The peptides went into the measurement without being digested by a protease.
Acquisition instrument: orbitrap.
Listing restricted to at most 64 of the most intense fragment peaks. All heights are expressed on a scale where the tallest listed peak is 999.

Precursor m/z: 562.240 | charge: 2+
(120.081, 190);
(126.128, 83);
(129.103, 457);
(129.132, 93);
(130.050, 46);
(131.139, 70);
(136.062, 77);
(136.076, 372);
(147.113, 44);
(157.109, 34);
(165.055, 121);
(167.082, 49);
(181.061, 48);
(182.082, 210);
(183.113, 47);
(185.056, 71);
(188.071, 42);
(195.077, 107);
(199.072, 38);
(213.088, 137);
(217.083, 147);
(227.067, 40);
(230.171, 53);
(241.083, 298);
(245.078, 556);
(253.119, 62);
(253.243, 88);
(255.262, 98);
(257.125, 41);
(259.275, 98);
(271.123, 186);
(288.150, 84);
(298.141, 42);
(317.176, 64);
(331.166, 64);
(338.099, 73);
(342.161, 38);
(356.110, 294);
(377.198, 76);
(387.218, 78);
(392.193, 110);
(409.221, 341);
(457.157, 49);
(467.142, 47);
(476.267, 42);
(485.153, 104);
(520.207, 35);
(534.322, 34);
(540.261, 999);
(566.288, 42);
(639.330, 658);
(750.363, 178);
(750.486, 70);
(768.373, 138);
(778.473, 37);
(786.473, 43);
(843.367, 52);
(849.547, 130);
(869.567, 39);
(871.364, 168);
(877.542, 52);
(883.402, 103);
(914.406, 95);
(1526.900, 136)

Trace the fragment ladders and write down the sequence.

The 2+ precursor at m/z 562.240 corresponds to a neutral mass of 1122.465 Da.

y series (read from the C-terminus; start 19.018, water plus a proton):
y1 182.082: +163.064 = Y
y2 253.119: +71.037 = A
y3 409.221: +156.102 = R
y4 540.261: +131.040 = M
y5 639.330: +99.069 = V
y6 768.373: +129.043 = E
y7 883.402: +115.029 = D
Remainder from the last y ion to MH+: 240.07 = possibly C + H

b ions, from the N-terminus, starting at a proton (1.007):
b2 241.083: +240.076 = possibly C + H
b3 356.110: +115.027 = D
b4 485.153: +129.043 = E
b 871.364: +386.211 = an open gap
What remains between the final b ion and the whole peptide (MH+, less water)? 234.10 = possibly A + Y, or F + S, or H + P

That gives (240.076 Da)DEVMRAY; these steps do not settle the rest.

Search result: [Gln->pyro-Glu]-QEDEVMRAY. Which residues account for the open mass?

Gap 240.076 -> [Gln->pyro-Glu]-QE (240.075)
Calculated mass 1122.465 Da; observed 1122.465 Da.

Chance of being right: 99%
Fragment annotation: 136.076 immonium Y; 182.082 y1; 213.088 a2; 217.083 int ED-CO; 227.067 int ED-H2O; 241.083 b2; 245.078 int ED; 253.119 y2; 288.150 int MR; 338.099 b3-H2O; 356.110 b3; 387.218 int VMR; 392.193 y3-NH3; 409.221 y3; 457.157 a4; 467.142 b4-H2O; 485.153 b4; 540.261 y4; 639.330 y5; 750.363 y6-H2O; 768.373 y6; 843.367 a7; 871.364 b7; 883.402 y7